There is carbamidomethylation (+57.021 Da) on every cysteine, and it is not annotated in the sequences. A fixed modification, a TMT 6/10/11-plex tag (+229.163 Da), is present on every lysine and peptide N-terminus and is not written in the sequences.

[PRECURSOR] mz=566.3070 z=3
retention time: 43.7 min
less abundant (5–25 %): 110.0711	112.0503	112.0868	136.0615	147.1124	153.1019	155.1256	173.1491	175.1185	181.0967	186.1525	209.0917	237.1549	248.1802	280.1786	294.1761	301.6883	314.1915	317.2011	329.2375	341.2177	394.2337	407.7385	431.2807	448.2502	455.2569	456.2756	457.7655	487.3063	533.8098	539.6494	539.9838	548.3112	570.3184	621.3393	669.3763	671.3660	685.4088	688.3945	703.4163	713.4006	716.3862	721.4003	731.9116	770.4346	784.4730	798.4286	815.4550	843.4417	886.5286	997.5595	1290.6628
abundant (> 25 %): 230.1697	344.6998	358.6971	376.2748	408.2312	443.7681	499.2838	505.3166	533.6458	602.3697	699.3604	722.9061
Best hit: SRNEVVT(ph)PEK
Reliability: almost certain
Modified residues: phosphorylation on T7
Molecular formula: C64[13C]8H124N17[15N]2O25P
Error: +1.7 ppm
Explained intensity: 62%
Protein: BRCA1-associated RING domain protein 1 (BARD1, Q99728)
Observed mass: 1695.899 Da
Residues whose order the peaks leave open: none
Fragment matches: 112.09: immonium R-NH3, 230.17: tag ion, 237.15: b2++, 294.18: b3++, 301.69: y3++, 317.20: b1, 358.70: b4++, 376.27: y1, 408.23: b5++, 456.28: b2-NH3, 457.77: b6++, 487.31: y2-H2O, 499.28: b7-H3PO4++, 505.32: y2, 533.65: p-H3PO4+++, 570.32: b3-NH3, 602.37: y3, 685.41: y4-H3PO4, 688.39: a4, 699.36: b4-NH3, 716.39: b4, 784.47: y5-H3PO4, 798.43: b5-NH3, 815.46: b5, 997.56: b7-H3PO4

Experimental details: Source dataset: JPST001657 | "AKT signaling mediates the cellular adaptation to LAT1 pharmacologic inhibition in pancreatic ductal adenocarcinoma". Species sampled: Homo sapiens. Peptides were generated by digestion with trypsin. Run on Q Exactive.